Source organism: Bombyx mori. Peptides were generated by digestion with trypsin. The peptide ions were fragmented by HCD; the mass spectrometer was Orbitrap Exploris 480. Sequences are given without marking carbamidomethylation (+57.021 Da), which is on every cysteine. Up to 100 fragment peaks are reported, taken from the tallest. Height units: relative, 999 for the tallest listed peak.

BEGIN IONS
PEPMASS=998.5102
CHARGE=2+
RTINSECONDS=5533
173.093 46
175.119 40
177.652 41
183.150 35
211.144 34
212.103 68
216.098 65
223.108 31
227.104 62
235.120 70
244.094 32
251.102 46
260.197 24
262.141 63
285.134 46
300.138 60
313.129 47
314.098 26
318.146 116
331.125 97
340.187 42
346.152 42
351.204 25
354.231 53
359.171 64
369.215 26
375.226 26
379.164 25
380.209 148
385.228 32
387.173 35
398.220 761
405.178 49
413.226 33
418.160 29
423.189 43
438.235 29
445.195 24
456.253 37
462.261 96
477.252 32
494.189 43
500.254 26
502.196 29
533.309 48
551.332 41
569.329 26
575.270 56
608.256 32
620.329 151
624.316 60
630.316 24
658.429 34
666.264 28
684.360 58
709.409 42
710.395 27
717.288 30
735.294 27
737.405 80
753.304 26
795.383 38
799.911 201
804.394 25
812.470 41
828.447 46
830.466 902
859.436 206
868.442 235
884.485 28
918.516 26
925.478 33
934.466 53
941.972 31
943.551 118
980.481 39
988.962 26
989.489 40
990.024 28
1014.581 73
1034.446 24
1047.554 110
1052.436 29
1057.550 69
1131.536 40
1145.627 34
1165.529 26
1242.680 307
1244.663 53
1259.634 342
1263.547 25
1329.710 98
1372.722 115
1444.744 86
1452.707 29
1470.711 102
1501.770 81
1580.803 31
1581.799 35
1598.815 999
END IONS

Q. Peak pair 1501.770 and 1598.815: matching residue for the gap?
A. For a gap of 97.045, the match is proline (P), with residue mass 97.053.

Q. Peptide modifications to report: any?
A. The answer is no.

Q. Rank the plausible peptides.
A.
#1 LFHPELPDEMEREILK, probability 90%

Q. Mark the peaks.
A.
* 183.150 = LP-CO internal
* 211.144 = LP internal
* 227.104 = PE internal
* 235.120 = HP internal
* 260.197 = y2
* 285.134 = FH internal
* 340.187 = PEL internal
* 380.209 = b3-H2O
* 398.220 = b3
* 624.316 = b5
* 630.316 = y10^2
* 658.429 = y5
* 709.409 = a6
* 737.405 = b6
* 799.911 = y13^2
* 859.436 = y14-H2O^2
* 868.442 = y14^2
* 918.516 = y7
* 925.478 = b15^2
* 941.972 = y15^2
* 1047.554 = y8
* 1259.634 = y10
* 1372.722 = y11
* 1501.770 = y12
* 1580.803 = y13-H2O
* 1581.799 = y13-NH3
* 1598.815 = y13
Further peaks fit a co-eluting peptide: ATYSQDSPMAIPISASIDK, charge 2, m/z 997.99; its peaks: b2 173.093, y2 262.141, y3 375.226, b4 423.189, y4 462.261, y6 620.329, b7 753.304, y8 830.466, y9 943.551, y10 1014.581, b10 1052.436, y11 1145.627, b11 1165.529, y12 1242.680, y13 1329.710, y14 1444.744